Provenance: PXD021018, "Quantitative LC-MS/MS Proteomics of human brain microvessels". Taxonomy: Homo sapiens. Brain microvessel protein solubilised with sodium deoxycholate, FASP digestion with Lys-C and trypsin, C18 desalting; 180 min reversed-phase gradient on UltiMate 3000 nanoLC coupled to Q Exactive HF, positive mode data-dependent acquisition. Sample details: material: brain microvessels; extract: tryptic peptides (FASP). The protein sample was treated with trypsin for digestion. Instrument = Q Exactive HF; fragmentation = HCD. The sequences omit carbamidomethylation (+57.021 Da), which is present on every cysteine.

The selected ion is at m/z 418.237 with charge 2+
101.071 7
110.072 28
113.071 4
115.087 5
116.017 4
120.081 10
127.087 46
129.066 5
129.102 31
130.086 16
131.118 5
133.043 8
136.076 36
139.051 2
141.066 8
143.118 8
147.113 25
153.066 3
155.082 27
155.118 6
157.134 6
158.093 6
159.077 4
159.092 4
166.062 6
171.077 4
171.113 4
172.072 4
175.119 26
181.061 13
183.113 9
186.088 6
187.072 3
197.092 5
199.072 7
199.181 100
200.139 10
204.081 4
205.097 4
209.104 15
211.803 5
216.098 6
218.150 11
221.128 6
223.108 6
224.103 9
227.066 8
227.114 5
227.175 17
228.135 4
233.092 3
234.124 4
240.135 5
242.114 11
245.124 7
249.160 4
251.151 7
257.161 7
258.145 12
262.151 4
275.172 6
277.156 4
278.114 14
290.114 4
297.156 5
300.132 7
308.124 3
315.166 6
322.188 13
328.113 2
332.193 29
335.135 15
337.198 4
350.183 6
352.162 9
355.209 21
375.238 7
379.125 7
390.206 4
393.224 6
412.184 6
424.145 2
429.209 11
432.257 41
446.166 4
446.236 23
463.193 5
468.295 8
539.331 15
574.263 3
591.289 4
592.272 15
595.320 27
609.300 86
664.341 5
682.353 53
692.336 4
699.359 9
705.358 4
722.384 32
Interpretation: LLYNGQK
Assignment confidence: 0.99
Lower-ranked matches: n/a
Modifications: none
Elemental formula: C38H62N10O11
Theoretical neutral mass: 834.4600 Da
Bond coverage: 6 of 6
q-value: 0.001
Residues whose order the peaks leave open: none
Peaks accounted for:
mz,ion
101.071,imm Q
129.102,y(1)-18
130.086,y(1)-17
136.076,imm Y
147.113,y(1)
199.181,a(2)
227.175,b(2)
257.161,y(2)-18
258.145,y(2)-17
275.172,y(2)
300.132,internal-NGQ
315.166,y(3)-17
332.193,y(3)
335.135,internal-YNG
429.209,y(4)-17
446.236,y(4)
463.193,internal-YNGQ
592.272,y(5)-17
609.300,y(5)
705.358,y(6)-17
722.384,y(6)